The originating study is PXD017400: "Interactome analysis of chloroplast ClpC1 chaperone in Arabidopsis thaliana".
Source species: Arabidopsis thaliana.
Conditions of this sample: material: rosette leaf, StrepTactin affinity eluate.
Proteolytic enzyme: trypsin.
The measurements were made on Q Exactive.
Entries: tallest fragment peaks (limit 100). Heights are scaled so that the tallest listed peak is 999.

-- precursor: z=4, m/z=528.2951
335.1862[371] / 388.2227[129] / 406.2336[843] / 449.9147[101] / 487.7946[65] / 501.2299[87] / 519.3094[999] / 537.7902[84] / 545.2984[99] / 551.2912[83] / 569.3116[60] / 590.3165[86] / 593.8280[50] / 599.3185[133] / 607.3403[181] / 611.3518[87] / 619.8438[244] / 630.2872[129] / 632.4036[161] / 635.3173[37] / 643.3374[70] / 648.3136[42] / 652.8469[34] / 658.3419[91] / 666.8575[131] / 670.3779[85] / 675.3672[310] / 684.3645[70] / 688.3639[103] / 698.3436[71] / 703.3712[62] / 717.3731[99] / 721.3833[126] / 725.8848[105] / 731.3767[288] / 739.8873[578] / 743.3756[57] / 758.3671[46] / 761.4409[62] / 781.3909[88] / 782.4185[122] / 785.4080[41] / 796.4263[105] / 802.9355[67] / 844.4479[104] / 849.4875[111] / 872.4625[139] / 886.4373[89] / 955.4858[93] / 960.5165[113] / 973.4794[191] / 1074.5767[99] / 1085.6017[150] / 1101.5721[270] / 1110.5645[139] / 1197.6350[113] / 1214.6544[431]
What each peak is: y3 = 335.1862 | y4-H2O = 388.2227 | y4 = 406.2336 | y5 = 519.3094 | b9++ = 537.7902 | b5-NH3 = 590.3165 | b5 = 607.3403 | int(PQFQE) = 630.2872 | y6 = 632.4036 | b11-NH3++ = 666.8575 | y17+++ = 670.3779 | b11++ = 675.3672 | b6-H2O = 703.3712 | b6 = 721.3833 | b12-NH3++ = 731.3767 | b12++ = 739.8873 | int(PQFQEI) = 743.3756 | y7 = 761.4409 | b13++ = 796.4263 | y14++ = 802.9355 | b14-NH3++ = 844.4479 | b7 = 849.4875 | y8-NH3 = 872.4625 | b9 = 1074.5767
Interpretation: TYLKTNKPQFQEIIASTK
Confidence: secure
Elemental formula: C96H156N24O29 | Calculated monoisotopic mass: 2109.1470 Da | Error: +2.0 ppm | Bond coverage: 11 of 17 | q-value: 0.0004 | Organism: Arabidopsis thaliana | Measured neutral mass: 2109.151 Da | Residues whose order the peaks leave open: Y2-K4, P8-Q9, F10-Q11, S16-K18